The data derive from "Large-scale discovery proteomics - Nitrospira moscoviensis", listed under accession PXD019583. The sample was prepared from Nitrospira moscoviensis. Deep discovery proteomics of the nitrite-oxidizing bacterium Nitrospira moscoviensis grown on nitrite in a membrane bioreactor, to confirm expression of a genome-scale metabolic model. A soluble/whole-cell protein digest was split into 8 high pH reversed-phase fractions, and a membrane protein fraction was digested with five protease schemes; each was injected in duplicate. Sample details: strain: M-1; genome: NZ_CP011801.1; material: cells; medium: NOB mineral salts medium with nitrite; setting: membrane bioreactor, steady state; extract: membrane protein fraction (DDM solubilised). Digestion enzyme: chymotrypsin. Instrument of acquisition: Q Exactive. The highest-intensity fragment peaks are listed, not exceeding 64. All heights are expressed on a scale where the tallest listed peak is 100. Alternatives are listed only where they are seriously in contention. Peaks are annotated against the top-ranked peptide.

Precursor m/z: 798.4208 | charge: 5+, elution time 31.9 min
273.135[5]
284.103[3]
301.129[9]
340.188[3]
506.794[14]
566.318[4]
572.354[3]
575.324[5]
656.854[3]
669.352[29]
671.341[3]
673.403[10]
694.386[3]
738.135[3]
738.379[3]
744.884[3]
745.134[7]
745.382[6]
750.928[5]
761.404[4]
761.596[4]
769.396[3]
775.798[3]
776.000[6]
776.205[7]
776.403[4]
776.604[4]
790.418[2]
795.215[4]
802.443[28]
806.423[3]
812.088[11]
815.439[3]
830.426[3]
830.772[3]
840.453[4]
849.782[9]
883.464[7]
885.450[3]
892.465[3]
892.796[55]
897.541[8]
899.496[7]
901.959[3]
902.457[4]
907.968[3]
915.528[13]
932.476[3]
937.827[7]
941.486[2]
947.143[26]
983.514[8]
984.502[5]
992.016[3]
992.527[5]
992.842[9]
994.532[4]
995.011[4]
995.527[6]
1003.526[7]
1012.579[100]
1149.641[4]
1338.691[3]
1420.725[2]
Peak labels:
ion	m/z
int YH-CO	273.135
int YH	301.129
int PIE	340.188
y9^2	506.794
y10-H2O^2	566.318
y5	572.354
y10^2	575.324
y11^2	656.854
b17^3	669.352
y6	673.403
b20^3	769.396
y7	802.443
y14^2	806.423
b22^3	812.088
b14-NH3^2	815.439
b23^3	849.782
y16-H2O^2	883.464
y16^2	892.465
b24^3	892.796
y8	915.528
b25^3	947.143
y18-NH3^2	983.514
y18^2	992.016
b26^3	992.842
b17-NH3^2	995.011
b17^2	1003.526
y9	1012.579
y10	1149.641
b24^2	1338.691
Proposed sequence: SVPGRPENTRLPRWPFDQATAGLEYHPIETARVNL
Confidence: 90%
Modifications: none
Molecular formula: C178H275N53O52
Error: +4.3 ppm
Matched intensity: 73%
Cleavages seen: 13 of 34
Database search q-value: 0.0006
Taxon: Nitrospira moscoviensis
Residues the ladder does not order: S1-D17, Q18-A19, A31-L35